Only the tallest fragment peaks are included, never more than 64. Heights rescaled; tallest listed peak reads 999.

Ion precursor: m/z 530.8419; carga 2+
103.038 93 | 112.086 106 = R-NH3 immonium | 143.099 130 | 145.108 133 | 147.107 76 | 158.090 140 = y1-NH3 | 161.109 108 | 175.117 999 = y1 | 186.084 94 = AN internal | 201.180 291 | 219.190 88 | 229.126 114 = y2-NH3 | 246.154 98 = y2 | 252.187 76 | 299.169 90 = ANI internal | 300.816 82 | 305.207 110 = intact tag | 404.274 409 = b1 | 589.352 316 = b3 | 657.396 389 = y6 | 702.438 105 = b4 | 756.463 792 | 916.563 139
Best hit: (itraq8)-VANILAR
Reliability: 0.95
Mods: an iTRAQ 8-plex tag on the N-terminus; Formula: C40[13C]7H85N14[15N]O12; Error: -1.4 ppm; Matched intensity: 60%; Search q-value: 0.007; Protein: Ejaculatory bulb-specific protein 1 (Ebp, Q9U6L5); Organism: Drosophila melanogaster

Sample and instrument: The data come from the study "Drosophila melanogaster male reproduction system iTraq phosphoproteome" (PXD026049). Sampled organism(s): Drosophila melanogaster. The study asks how Wolbachia (wMel) infection changes the phosphoproteome of the male reproductive system of Drosophila melanogaster, in relation to spermatogenesis. Male reproductive systems from Wolbachia-infected flies and uninfected (Wolbachia-free) flies were compared in three biological replicates each using iTRAQ labelling and phosphopeptide enrichment. Recorded for this sample: material: male reproductive system (testis, accessory gland, ejaculatory duct, ejaculatory bulb); extract: TiO2 phosphopeptide enrichment; mixed conditions: Wolbachia wMel-infected and uninfected males, 3 replicates each. Proteolytic enzyme: trypsin. The fragmentation method was HCD, and the measurements were made on Q Exactive HF.